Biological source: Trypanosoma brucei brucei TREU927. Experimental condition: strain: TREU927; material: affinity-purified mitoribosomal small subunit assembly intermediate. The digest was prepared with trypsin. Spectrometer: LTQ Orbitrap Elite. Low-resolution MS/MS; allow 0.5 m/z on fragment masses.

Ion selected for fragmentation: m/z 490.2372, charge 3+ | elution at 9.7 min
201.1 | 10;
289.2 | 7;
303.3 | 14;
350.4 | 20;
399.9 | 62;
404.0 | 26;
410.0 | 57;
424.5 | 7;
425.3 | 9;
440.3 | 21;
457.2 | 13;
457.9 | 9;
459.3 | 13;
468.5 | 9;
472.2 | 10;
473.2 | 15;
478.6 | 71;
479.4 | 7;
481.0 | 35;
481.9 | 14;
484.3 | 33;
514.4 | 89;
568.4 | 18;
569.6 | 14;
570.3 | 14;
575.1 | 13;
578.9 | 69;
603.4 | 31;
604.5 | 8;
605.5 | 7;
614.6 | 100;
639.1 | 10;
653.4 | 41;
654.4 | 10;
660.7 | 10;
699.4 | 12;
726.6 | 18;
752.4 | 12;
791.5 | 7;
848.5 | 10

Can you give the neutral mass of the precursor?
1467.690 Da, which is the difference m/z − 1.00728 multiplied by 3.

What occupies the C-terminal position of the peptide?
Arginine, i.e. R.

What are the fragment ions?
303.3 is y2 +QR | 440.3 is y3 +H | 568.4 is y4 +Q | 699.4 is y5 +M | 350.4 is y5^2 | 399.9 is y6^2 +V | 457.2 is y7^2 +D | 514.4 is y8^2 +N | 578.9 is y9^2 +E | 614.6 is y10^2 +A | 410.0 is y10^3 | 424.5 is b4-H2O | 425.3 is b4-NH3 | 752.4 is b7-H2O | 639.1 is b11-H2O^2 | 484.3 is precursor-H2O^3

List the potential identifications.
QLAENDVMQHQR [very strong, 99%]